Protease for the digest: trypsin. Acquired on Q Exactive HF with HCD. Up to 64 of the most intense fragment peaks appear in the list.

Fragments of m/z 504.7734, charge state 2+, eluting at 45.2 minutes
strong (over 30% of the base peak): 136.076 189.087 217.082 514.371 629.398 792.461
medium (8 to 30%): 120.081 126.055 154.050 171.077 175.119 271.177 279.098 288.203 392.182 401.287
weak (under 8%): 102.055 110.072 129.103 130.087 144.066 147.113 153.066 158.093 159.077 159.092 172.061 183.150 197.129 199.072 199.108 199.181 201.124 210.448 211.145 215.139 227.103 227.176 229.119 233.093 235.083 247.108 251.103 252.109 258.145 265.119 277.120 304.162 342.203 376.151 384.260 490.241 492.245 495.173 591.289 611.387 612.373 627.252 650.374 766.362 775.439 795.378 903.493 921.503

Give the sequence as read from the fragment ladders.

The precursor at m/z 504.7734, charge 2+, has a neutral mass of 1007.532 Da.

Starting from water plus a proton (19.018), the y series reads from the C-terminus:
y1 175.119: +156.101 = R
y2 288.203: +113.084 = L/I
y3 401.287: +113.084 = L/I
y4 514.371: +113.084 = L/I
y5 629.398: +115.027 = D
y6 792.461: +163.063 = Y
y7 921.503: +129.042 = E
Going from the last y ion to the whole peptide (MH+): 87.04 = S

The b series is read from the N-terminus and starts from a proton (1.007):
b2 217.082: +216.075 = a gap, perhaps D + T, or E + S
b4 495.173: +278.091 = a gap, perhaps D + Y, or F + M, or M + M(+15.99)

With a calculated mass of 1007.529 Da, SEYDLIIR is the matched peptide. Telling L from I takes more than these masses.

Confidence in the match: very high, 99%
Labelled peaks:
  792.461 y6
  189.087 a2
  514.371 y4
  629.398 y5
  217.082 b2
  136.076 Y immonium
  175.119 y1
  401.287 y3
  288.203 y2
  392.182 internal-YDL
  279.098 internal-YD
  271.177 y2-NH3
  102.055 E immonium
  903.493 y7-H2O
  251.103 internal-YD-CO
  227.176 internal-LI
  201.124 internal-DL-CO
  229.119 internal-DL
  384.260 y3-NH3
  921.503 y7
  158.093 y1-NH3
  199.181 internal-LI-CO
  342.203 internal-DLI
  199.072 b2-H2O
  775.439 y6-NH3
  611.387 y5-H2O
  495.173 b4
  612.373 y5-NH3